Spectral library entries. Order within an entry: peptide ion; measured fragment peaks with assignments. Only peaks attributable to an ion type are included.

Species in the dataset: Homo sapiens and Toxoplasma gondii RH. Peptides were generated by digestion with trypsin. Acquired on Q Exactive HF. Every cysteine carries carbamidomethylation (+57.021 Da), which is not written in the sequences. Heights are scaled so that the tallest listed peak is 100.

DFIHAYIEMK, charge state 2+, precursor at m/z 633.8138
| 110.07 | 19 | [immonium H],
| 120.08 | 12 | [immonium F],
| 129.10 | 14 | [y1-H2O],
| 130.09 | 9 | [y1-NH3],
| 136.08 | 9 | [immonium Y],
| 147.11 | 18 | [y1],
| 209.10 | 14 | [int HA],
| 235.11 | 42 | [a2],
| 243.13 | 7 | [int IE],
| 251.15 | 8 | [int IH],
| 263.10 | 21 | [b2],
| 278.15 | 32 | [y2],
| 348.19 | 7 | [a3],
| 372.17 | 17 | [int HAY],
| 389.19 | 15 | [y3-H2O],
| 398.22 | 8 | [int FIH],
| 446.22 | 23 | [y7++],
| 477.24 | 15 | [int AYIE],
| 485.25 | 44 | [a4],
| 513.25 | 46 | [b4],
| 520.29 | 25 | [y4],
| 556.29 | 11 | [a5],
| 584.28 | 94 | [b5],
| 683.35 | 43 | [y5],
| 747.35 | 90 | [b6],
| 754.38 | 90 | [y6],
| 860.43 | 38 | [b7],
| 891.44 | 100 | [y7]
Match probability: 0.99

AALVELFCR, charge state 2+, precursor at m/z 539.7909
| 120.08 | 11 | [immonium F],
| 175.12 | 13 | [y1],
| 256.17 | 6 | [b3],
| 482.22 | 5 | [y3],
| 595.30 | 20 | [y4],
| 724.35 | 100 | [y5],
| 823.41 | 54 | [y6],
| 936.49 | 27 | [y7]
Match probability: 0.99